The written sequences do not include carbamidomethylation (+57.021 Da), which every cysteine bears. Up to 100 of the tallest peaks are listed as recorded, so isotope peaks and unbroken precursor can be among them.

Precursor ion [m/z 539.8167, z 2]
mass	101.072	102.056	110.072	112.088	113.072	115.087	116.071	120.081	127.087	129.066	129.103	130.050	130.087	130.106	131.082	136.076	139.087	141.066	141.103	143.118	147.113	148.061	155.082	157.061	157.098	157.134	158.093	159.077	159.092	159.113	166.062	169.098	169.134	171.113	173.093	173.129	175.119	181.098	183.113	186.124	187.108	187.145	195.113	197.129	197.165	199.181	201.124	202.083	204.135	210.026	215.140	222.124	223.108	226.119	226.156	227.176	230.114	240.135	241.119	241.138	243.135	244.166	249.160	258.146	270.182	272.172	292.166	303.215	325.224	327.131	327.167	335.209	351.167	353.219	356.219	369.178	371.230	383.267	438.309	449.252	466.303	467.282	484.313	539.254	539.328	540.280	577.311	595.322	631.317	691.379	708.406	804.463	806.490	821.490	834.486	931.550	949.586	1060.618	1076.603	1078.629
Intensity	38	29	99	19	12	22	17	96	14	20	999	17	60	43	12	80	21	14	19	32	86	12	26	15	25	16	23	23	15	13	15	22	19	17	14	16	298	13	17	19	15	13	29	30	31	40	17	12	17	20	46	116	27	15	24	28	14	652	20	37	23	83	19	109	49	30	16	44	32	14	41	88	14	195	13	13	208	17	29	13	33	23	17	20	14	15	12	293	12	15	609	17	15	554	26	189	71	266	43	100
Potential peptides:
1) EKIIEYKR (confidence 99%)
Modified residues: none
Cleavages seen: 6 of 7
From protein: Desmoplakin (Dsp, E9Q557)
Protein's organism: Mus musculus
Stretches of unproven order: E5-Y6
Assigned peaks:
240.135 → b2-H2O
708.406 → y5
821.490 → y6
175.119 → y1
595.322 → y4
371.230 → b3
353.219 → b3-H2O
258.146 → b2
1078.629 → prec
136.076 → immonium Y
949.586 → y7
215.140 → int(IE-CO)
303.215 → y2
199.181 → int(II-CO)
241.138 → b2-H2O 13C
466.303 → b4-H2O
102.056 → a1
227.176 → int(II)
158.093 → y1-NH3
243.135 → int(IE)
241.119 → b2-NH3
112.088 → immonium R-NH3
484.313 → b4
804.463 → y6-NH3
292.166 → int(YK)
691.379 → y5-NH3
449.252 → y3-NH3
356.219 → int(IIE)
577.311 → y4-H2O

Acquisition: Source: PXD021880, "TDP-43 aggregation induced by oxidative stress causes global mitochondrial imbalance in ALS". Sample origin: Mus musculus. For digestion, trypsin was used. Acquisition was done on Q Exactive HF. These are deconvoluted peaks, so an ion of higher charge, the precursor included, can appear at its 1+ m/z.